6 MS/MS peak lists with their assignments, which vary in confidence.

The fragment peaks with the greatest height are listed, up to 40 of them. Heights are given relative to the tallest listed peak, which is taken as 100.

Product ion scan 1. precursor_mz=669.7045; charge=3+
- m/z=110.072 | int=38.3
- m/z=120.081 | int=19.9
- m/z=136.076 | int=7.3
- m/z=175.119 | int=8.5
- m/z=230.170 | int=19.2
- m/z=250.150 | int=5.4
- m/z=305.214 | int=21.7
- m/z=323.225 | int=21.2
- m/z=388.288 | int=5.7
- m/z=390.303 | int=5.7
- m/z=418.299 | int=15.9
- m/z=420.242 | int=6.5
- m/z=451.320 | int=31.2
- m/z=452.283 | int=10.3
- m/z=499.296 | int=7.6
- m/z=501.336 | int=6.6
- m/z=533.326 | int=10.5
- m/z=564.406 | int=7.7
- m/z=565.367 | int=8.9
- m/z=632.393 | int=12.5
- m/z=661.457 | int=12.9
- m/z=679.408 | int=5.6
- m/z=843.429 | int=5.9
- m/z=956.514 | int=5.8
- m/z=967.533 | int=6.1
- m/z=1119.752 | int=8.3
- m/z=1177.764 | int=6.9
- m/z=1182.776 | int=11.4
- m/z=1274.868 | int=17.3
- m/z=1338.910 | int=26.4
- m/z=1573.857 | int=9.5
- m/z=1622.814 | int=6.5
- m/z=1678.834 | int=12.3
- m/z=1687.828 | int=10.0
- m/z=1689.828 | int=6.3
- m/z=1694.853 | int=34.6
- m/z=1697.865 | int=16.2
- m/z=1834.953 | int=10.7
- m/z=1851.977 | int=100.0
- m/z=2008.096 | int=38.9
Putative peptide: [TMTpro]-FLNVFDRDMNK[TMTpro]
Confidence in the match: 75%
Other candidates: another sequence or form (confidence 25%)
Peak labels: imm(F) = 120.081, whole tag = 305.214, y1 = 451.320, b1 = 452.283, b2 = 565.367, b3 = 679.408, y5 = 967.533

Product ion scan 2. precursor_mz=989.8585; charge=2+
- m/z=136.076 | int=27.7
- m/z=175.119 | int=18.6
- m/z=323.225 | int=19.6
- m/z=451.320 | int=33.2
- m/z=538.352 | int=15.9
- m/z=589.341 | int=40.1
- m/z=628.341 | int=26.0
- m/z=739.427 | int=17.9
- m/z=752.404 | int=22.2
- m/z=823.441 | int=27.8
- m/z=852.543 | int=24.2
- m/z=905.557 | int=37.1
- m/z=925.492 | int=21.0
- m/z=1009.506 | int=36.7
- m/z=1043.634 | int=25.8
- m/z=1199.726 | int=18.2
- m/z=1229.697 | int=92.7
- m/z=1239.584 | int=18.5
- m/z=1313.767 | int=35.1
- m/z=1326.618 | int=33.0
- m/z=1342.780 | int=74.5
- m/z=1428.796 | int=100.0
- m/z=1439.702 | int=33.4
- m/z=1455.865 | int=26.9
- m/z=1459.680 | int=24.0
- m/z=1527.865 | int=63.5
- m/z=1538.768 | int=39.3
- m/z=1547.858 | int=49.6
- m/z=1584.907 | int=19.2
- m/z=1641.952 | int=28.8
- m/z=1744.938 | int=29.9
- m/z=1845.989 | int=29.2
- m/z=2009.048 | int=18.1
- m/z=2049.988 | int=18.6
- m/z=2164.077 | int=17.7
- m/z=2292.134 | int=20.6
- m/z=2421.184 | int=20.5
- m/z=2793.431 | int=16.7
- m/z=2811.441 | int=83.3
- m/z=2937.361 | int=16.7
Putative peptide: none found

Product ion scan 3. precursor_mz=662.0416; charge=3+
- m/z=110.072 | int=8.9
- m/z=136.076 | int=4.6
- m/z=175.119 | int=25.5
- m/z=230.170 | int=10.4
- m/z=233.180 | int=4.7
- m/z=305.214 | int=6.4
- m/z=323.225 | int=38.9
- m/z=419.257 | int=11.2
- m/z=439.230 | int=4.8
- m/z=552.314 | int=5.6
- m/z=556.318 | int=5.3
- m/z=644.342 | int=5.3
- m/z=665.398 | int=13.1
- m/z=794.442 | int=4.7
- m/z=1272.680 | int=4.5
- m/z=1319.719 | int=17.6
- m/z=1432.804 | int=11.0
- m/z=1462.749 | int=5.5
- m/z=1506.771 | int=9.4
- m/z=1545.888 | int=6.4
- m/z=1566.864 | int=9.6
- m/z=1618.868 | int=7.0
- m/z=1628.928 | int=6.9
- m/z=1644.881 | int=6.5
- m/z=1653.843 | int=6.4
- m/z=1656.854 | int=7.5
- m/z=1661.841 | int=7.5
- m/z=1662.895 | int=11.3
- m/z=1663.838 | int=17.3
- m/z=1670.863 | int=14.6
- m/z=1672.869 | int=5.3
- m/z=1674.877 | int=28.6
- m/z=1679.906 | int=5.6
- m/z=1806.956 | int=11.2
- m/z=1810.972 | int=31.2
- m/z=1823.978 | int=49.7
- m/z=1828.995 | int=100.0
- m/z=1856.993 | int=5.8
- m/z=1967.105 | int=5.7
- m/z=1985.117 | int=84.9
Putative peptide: not identified

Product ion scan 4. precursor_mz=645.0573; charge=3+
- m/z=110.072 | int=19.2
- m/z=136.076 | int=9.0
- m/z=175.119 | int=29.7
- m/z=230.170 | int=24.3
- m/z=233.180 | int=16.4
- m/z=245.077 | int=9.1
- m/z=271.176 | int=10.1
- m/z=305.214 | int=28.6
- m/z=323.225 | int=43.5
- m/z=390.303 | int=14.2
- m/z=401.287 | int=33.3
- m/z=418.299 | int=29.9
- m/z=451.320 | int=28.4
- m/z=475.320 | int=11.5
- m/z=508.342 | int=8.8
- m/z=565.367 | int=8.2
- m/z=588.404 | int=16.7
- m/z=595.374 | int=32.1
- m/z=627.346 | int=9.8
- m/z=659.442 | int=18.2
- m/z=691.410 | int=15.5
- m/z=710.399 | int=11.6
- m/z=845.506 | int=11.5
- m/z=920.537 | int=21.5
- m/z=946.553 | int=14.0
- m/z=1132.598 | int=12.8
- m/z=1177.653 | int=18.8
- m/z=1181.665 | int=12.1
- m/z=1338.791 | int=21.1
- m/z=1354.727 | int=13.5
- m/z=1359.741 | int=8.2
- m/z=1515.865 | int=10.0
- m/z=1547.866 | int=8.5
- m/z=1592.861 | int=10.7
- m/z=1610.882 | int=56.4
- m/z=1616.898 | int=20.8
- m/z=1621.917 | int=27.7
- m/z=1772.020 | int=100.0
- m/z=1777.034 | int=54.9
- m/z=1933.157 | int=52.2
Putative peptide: unassigned

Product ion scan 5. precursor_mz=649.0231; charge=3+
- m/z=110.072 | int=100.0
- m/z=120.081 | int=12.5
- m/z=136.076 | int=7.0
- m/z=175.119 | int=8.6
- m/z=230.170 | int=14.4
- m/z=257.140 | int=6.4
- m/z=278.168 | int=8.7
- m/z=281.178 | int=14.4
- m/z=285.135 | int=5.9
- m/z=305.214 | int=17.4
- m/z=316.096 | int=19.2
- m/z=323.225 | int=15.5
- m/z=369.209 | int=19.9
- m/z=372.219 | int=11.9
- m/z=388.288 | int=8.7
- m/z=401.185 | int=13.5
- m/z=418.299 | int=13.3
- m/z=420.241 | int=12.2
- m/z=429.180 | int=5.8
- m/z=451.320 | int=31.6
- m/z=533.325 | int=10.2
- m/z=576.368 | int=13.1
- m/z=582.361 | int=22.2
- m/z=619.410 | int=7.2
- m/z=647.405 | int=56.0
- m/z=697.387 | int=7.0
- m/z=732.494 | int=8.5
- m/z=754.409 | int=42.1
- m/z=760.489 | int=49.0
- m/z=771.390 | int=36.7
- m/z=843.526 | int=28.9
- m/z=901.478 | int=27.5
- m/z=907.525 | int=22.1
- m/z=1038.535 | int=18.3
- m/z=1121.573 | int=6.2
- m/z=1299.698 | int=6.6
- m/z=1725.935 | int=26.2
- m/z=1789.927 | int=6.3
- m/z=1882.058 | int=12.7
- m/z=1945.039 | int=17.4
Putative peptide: [TMTpro]-LTGAIM[Oxidation]HFGNMK[TMTpro] via the M+1 peak
Confidence in the match: 25%
Other candidates: [TMTpro]-LNMFLQIYNESIR (confidence 20%); another sequence or form (confidence 55%)
Peak labels under the best match: imm(H) = 110.072, imm(F) = 120.081, internal-HF-CO = 257.140, internal-HF = 285.135, whole tag = 305.214, b1 = 418.299, y1 = 451.320, b3 = 576.368, y2 = 582.361, a4 = 619.410, b4 = 647.405, a5 = 732.494, b5 = 760.489, b6-CH4SO = 843.526, b6 = 907.525

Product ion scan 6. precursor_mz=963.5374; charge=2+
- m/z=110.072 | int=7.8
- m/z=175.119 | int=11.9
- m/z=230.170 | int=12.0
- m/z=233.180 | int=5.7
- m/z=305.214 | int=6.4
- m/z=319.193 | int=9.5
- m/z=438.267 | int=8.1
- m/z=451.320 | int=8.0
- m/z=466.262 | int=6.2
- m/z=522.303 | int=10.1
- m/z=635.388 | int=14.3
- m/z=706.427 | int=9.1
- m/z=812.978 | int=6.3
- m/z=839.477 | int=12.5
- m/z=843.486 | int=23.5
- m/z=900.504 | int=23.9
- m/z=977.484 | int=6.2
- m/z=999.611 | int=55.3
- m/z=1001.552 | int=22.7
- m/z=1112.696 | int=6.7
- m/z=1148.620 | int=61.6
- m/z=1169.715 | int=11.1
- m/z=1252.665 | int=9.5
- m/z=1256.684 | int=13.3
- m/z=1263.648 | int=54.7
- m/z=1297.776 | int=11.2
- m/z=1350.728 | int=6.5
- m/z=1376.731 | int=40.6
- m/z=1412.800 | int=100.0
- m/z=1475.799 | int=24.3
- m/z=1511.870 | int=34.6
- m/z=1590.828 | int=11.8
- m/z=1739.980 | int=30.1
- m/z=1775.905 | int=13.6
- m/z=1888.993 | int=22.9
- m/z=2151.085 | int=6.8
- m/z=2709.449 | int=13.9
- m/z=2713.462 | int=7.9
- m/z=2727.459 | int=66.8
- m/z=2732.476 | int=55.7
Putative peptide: [TMTpro]-LIDEC[Carbamidomethyl]ISQIVLYR
Confidence in the match: 40%
Other candidates: another sequence or form (confidence 60%)
Peak labels: y1 = 175.119, whole tag = 305.214, b8 = 1263.648, b9 = 1376.731, b10 = 1475.799

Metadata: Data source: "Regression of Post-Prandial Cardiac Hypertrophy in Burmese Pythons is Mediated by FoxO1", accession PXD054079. The sample under study is from Python bivittatus. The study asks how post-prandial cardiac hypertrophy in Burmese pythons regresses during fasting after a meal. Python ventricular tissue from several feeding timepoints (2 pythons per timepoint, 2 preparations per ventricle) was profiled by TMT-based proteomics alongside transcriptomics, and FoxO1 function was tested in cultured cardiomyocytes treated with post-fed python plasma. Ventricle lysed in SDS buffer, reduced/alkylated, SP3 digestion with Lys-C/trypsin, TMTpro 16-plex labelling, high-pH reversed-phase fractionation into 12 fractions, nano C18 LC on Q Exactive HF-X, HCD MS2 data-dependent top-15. Cleavage enzyme: trypsin. Mass spectrometer: Q Exactive HF-X. Note that fragments of known charge are reported as if singly charged.